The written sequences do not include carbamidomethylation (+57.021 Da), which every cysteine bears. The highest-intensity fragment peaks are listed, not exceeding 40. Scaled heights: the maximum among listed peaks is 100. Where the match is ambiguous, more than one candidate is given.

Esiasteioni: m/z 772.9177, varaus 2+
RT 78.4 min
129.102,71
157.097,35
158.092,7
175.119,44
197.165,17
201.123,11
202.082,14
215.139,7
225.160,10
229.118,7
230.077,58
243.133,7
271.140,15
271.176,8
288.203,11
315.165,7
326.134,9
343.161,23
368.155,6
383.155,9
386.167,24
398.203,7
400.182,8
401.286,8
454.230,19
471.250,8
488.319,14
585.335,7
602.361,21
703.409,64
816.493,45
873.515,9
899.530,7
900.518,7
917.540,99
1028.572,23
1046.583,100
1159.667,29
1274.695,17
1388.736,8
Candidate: GVNDLETLTNSLLR
Est. probability: 99%
Molecular formula: C65H113N19O24 | Source protein: Cytoplasmic filament protein A (cfpA, Q73PF7) | Taxon: Treponema denticola | Measured neutral mass: 1543.821 Da | Order not shown by the fragments: G1-V2
Peak assignments:
129.102,71 = a2
157.097,35 = b2
158.092,7 = y1-NH3
175.119,44 = y1
197.165,17 = ?
201.123,11 = int. SL
202.082,14 = int. NS
215.139,7 = int. TL
225.160,10 = ?
229.118,7 = int. DL
230.077,58 = int. ND
243.133,7 = int. LE
271.140,15 = b3
271.176,8 = y2-NH3
288.203,11 = y2
315.165,7 = int. NSL
326.134,9 = ?
343.161,23 = int. NDL
368.155,6 = b4-H2O
383.155,9 = ?
386.167,24 = b4
398.203,7 = ?
400.182,8 = ?
401.286,8 = y3
454.230,19 = ?
471.250,8 = ?
488.319,14 = y4
585.335,7 = y5-NH3
602.361,21 = y5
703.409,64 = y6
816.493,45 = y7
873.515,9 = ?
899.530,7 = y8-H2O
900.518,7 = y8-NH3
917.540,99 = y8
1028.572,23 = y9-H2O
1046.583,100 = y9
1159.667,29 = y10
1274.695,17 = y11
1388.736,8 = y12

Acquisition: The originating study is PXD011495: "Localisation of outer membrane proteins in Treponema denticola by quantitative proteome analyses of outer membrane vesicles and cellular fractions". Origin (species): Treponema denticola ATCC 35405. Experimental condition: strain: ATCC 35405. Peptides were produced with trypsin as the protease. Acquisition was done on Q Exactive.